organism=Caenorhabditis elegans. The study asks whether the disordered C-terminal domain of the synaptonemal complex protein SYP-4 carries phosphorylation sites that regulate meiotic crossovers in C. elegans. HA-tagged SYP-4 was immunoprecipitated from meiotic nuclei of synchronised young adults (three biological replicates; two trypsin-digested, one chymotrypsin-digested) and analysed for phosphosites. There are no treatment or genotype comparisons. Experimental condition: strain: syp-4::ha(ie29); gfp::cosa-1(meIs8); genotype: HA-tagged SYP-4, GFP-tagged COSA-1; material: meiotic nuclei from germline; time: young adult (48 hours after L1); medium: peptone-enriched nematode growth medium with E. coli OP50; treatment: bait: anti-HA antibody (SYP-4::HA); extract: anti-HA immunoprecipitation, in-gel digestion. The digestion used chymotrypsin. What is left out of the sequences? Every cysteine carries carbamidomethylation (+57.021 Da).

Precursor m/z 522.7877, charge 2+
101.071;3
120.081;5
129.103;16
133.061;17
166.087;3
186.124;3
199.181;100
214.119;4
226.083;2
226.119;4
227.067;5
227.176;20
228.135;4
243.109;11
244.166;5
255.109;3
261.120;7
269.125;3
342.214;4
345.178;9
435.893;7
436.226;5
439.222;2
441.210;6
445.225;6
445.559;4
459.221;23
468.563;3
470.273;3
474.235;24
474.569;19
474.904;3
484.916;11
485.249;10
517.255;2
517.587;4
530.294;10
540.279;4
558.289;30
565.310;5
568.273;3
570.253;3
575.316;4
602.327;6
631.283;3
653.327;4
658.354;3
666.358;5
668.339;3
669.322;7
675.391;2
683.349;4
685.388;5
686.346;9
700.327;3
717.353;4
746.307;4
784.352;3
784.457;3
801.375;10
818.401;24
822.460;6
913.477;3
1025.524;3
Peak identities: [(101.07, "imm. Q"), (133.06, "y1"), (186.12, "int(NV-CO)"), (199.18, "a2"), (214.12, "int(NV)"), (227.18, "b2"), (228.14, "int(VQ)"), (243.11, "y2-H2O"), (261.12, "y2"), (342.21, "int(KNV)"), (345.18, "int(TDK)"), (459.22, "int(TDKN)"), (470.27, "int(KNVQ)"), (474.24, "y4"), (602.33, "y5"), (685.39, "b6"), (700.33, "y6-NH3"), (717.35, "y6"), (784.46, "b7"), (801.38, "y7-NH3"), (818.40, "y7"), (913.48, "y8-H2O")]
Proposed sequence: LITDKNVQN (very high, 99%)
Modifications: none; Elemental formula: C44H77N13O16; Precursor error: -0.3 ppm; Intensity explained: 54%; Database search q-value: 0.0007; From protein: Hydroxyacid-oxoacid transhydrogenase, mitochondrial (hphd-1, Q9U2M4); Residues: 75-83